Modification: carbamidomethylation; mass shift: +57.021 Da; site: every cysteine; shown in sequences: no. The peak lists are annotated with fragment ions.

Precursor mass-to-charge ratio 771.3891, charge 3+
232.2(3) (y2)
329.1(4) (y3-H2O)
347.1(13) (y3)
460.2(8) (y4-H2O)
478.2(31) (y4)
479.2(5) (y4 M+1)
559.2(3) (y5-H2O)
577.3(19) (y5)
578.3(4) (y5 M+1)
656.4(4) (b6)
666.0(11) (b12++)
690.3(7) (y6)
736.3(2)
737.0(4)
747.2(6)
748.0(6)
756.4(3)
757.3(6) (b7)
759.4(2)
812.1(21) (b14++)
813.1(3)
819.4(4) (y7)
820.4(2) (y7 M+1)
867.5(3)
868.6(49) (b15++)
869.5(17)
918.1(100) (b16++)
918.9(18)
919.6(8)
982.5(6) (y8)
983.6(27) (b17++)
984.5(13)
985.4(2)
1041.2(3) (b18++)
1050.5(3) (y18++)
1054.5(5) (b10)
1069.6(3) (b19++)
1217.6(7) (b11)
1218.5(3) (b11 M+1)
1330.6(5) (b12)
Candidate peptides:
#1 VIAQDETPSLYLYELVMDGR, probability 99%
Mods: none | Theoretical neutral mass: 2311.1406 Da | Explained intensity: 80% | Bonds covered: 13 of 19 | Observed mass: 2311.145 Da | Order taken from the database: V1-I2, A3-E6, P8-L10

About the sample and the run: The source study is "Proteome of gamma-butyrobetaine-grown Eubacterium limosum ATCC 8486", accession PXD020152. The sample is from Eubacterium limosum. Recorded for this sample: strain: ATCC 8486; genome: CP019962.1; material: cells; treatment: gamma-butyrobetaine as growth substrate; dose: 50 mM; medium: defined anaerobic low salt medium. The peptides come from proteins digested with trypsin. The measurements were made on Orbitrap Fusion. Fragment m/z values are accurate only to about 0.5.